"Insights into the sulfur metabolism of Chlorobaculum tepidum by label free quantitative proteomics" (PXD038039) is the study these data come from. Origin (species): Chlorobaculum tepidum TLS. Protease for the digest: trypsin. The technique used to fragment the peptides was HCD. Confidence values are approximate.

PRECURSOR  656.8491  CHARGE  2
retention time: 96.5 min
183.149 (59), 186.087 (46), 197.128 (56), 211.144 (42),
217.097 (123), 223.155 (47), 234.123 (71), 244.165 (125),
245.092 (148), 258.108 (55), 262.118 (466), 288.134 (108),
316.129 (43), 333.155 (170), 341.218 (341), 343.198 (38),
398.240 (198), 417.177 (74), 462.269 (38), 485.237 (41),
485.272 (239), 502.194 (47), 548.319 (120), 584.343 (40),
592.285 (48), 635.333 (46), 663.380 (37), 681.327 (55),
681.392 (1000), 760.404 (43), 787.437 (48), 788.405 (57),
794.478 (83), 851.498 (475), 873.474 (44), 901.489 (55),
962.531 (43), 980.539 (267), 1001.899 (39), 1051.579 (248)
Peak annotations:
- y2, 244.17
- y3, 341.22
- y4, 398.24
- y5, 485.27
- y6, 584.34
- y7, 681.39
- y8, 794.48
- y9, 851.50
- y10, 980.54
- y11, 1051.58
- b2, 262.12
- b3, 333.16
- y7-18, 663.38
- y10-18, 962.53
- b2-17, 245.09
- b3-17, 316.13
- b5-17, 502.19
- a2, 234.12
- internal LP-28, 183.15
- internal NA, 186.09
- internal PV, 197.13
- internal LP, 211.14
- internal AEG, 258.11
Likeliest peptide: FNAEGLPVSGPPK
Match confidence: 99%
Elemental formula: C60H93N15O18
Bonds covered: 10 of 12
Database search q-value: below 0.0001
Taxon: Chlorobaculum tepidum
Observed mass: 1311.684 Da
Probably mixed in: SGYQRPVIEGGQM[Oxidation]PIYR (3+), giving y4 548.32, b5 592.29, b7 788.41, b8 901.49